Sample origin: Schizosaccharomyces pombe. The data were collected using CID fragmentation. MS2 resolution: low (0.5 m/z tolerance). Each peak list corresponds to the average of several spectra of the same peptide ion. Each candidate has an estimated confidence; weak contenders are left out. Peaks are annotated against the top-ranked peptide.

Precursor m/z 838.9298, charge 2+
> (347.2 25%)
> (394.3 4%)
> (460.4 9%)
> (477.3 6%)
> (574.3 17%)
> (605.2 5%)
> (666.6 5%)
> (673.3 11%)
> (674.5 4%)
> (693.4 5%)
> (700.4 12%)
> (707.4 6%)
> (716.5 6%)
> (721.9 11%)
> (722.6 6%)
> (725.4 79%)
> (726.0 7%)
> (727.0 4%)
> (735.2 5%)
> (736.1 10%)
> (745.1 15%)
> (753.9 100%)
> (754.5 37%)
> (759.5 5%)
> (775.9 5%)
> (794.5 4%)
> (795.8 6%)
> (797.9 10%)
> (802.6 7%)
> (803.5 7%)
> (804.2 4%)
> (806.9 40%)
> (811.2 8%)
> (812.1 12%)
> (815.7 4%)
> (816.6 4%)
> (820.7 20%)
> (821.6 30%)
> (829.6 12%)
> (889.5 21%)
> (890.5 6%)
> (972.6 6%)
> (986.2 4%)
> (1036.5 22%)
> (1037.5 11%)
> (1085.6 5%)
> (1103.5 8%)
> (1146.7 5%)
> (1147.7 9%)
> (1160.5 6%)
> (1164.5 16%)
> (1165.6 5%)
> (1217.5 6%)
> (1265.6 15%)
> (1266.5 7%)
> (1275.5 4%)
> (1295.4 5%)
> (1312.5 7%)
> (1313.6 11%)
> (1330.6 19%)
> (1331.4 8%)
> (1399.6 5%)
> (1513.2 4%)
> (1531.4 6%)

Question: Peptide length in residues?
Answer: Residues: 16.

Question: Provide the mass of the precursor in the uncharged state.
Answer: 1675.845 Da, obtained as 2 × (m/z − 1.00728).

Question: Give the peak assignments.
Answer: 347.2 y3 +SIK, 460.4 y4 +I, 574.3 y5 +N, 673.3 y6 +V, 889.5 y8 +SE, 1036.5 y9 +M(+15.99), 1164.5 y10 +Q, 1265.6 y11 +T, 725.4 y13(2+) +PS, 753.9 y14(2+) +G, 1103.5 b11, 1217.5 b12 +N, 1330.6 b13 +I, 1146.7 y10-18, 394.3 b5-18, 1085.6 b11-18, 1312.5 b13-18, 1313.6 b13-17, 1399.6 b14-18, 890.5 y8 13C, 1037.5 y9 13C, 1165.6 y10 13C, 1266.5 y11 13C, 1331.4 b13 13C

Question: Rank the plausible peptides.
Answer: GLGPSTQM(+15.99)SEVNISIK
Estimated confidence: 99%
Other possibilities: n/a

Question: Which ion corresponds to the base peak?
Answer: That's y14(2+) at m/z 753.9, in other words the last 14 residues (GPSTQMSEVNISIK), charge 2+.